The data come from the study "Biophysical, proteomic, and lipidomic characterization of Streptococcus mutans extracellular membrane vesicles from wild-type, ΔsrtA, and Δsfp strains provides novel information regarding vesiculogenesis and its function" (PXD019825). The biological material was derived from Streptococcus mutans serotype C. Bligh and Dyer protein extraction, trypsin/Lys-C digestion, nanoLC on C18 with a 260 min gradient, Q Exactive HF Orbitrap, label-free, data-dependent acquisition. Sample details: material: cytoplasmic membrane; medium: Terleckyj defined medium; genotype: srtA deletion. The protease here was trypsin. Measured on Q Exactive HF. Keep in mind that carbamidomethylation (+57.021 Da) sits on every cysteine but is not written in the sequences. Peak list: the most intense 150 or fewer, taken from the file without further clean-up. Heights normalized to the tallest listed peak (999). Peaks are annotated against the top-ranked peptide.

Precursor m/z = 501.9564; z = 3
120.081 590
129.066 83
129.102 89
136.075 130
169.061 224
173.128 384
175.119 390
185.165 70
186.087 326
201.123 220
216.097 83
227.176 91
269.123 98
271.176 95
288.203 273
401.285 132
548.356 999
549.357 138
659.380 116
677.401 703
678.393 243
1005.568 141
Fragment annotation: 120.081 -> imm. F, 169.061 -> b2-NH3, 173.128 -> internal TV-CO, 175.119 -> y1, 186.087 -> b2, 201.123 -> internal TV, 216.097 -> internal TN, 227.176 -> internal IL, 269.123 -> b3-H2O, 271.176 -> y2-NH3, 288.203 -> y2, 401.285 -> y3, 548.356 -> y4, 549.357 -> y4 iso1, 659.380 -> y5-H2O, 677.401 -> y5, 1005.568 -> y8
Suggested sequence: GQTVITNIEFILR
How sure: secure
Modified residues: none | Chemical formula: C68H114N18O20 | Calculated mass: 1502.8457 Da | Error: +1.1 ppm | Intensity explained: 89% | Cleavages seen: 7 of 12 | Organism: Streptococcus mutans